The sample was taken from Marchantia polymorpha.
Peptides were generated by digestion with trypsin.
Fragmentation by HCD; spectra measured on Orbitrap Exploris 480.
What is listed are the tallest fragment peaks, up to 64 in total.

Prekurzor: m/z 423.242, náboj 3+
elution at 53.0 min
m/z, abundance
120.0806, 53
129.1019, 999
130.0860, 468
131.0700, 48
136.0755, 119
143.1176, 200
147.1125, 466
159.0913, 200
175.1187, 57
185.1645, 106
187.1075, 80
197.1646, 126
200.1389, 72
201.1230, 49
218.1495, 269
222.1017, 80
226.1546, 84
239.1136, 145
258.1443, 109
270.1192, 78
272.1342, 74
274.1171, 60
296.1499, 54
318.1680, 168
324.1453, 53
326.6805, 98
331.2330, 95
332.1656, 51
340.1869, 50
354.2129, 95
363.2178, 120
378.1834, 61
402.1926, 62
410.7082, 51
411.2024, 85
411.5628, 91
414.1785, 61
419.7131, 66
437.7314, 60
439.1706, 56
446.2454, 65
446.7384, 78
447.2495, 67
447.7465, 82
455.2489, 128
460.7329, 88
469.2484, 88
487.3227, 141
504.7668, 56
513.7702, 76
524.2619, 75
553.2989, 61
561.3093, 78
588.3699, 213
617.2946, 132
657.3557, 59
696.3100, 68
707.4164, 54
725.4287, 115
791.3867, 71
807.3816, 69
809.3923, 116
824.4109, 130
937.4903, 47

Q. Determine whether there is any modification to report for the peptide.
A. No, none to report.

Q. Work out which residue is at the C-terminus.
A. It is lysine (K).

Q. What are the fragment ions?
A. 147.1125 -> y1 +K, 218.1495 -> y2 +A, 331.2330 -> y3 +L, 487.3227 -> y5 +GV, 588.3699 -> y6 +T, 725.4287 -> y7 +H, 363.2178 -> y7^2+, 513.7702 -> y9^2+ +DW, 419.7131 -> b7^2+, 937.4903 -> b8 +V, 469.2484 -> b8^2+, 561.3093 -> b10^2+ +LA, 129.1019 -> y1-H2O, 130.0860 -> y1-NH3, 200.1389 -> y2-H2O, 201.1230 -> y2-NH3, 707.4164 -> y7-H2O, 354.2129 -> y7-H2O^2+, 447.2495 -> y8-H2O^2+, 447.7465 -> y8-NH3^2+, 504.7668 -> y9-H2O^2+, 340.1869 -> b3-NH3, 332.1656 -> b5-NH3^2+, 410.7082 -> b7-H2O^2+, 411.2024 -> b7-NH3^2+, 460.7329 -> b8-NH3^2+, 239.1136 -> int. HT, 258.1443 -> int. TGV, 296.1499 -> int. WH-CO, 324.1453 -> int. WH, 439.1706 -> int. DWH, 159.0913 -> imm. W

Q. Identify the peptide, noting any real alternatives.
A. KIDWHTGVLAK
Posterior probability: 99%
Next best: nothing close

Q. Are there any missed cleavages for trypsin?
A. 1 missed, following K1.